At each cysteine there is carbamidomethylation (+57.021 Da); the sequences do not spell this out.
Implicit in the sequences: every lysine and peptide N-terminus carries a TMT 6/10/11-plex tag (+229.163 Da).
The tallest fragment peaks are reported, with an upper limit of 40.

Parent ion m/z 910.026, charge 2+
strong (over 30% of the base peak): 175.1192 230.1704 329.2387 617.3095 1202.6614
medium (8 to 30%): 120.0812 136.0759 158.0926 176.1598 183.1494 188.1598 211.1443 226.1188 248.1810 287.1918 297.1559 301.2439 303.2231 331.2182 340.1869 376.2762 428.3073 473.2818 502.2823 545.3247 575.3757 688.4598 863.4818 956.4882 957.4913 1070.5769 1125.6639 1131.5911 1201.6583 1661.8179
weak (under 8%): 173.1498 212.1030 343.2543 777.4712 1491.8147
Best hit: VVFLPNFNVSLGQR - 0.90
Modified residues: only the fixed ones
Theoretical neutral mass: 1818.0355 Da
Bonds covered: 6 of 13
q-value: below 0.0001
Neutral mass: 1818.037 Da
Annotated peaks: imm. F (120.0812), y1-NH3 (158.0926), y1 (175.1192), whole tag (230.1704), a1 (301.2439), b1 (329.2387), b2 (428.3073), y4 (473.2818), b3 (575.3757), b4 (688.4598), y10 (1131.5911)
Probably mixed in: TGNDPLELFEQAVR, charge 2, m/z 909.48; its peaks: b3 (502.2823), b4 (617.3095), b7 (956.4882), y10 (1201.6583)

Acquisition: organism=Synechococcus elongatus PCC 7942 = FACHB-805. Conditions of this sample: strain: PCC 7942. Proteolysis was carried out with trypsin. Mass spectrometer: Q Exactive HF.